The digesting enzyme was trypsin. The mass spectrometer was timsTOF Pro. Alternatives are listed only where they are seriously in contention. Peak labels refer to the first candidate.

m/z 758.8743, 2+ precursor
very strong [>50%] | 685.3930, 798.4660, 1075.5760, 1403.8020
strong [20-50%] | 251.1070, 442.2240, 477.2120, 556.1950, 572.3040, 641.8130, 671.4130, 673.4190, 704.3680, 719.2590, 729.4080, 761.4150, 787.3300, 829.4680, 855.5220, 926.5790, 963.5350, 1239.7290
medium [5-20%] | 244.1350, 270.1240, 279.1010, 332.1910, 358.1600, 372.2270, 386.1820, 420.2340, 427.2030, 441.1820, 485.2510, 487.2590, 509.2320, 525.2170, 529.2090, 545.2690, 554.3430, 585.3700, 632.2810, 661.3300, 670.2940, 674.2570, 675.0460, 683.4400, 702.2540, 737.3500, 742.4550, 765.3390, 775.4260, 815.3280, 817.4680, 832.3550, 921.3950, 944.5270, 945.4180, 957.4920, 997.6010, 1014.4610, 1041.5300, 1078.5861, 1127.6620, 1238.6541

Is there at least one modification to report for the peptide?
None.

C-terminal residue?
Lysine, i.e. K.

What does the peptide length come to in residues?
Number of residues: 12.

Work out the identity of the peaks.
372.2270 is y3 +QPK, 572.3040 is y5 +EA, 685.3930 is y6 +I, 798.4660 is y7 +I, 1075.5760 is y9 +NY, 1238.6541 is y10 +Y, 279.1010 is b2 +DY, 556.1950 is b4 +YN, 719.2590 is b5 +Y, 832.3550 is b6 +I, 945.4180 is b7 +I, 944.5270 is y8-NH3, 702.2540 is b5-NH3, 815.3280 is b6-NH3, 251.1070 is a2

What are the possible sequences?
DYYNYIIEAQPK
Probability: 0.99

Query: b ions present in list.
b2, b4, b5, b6 and b7.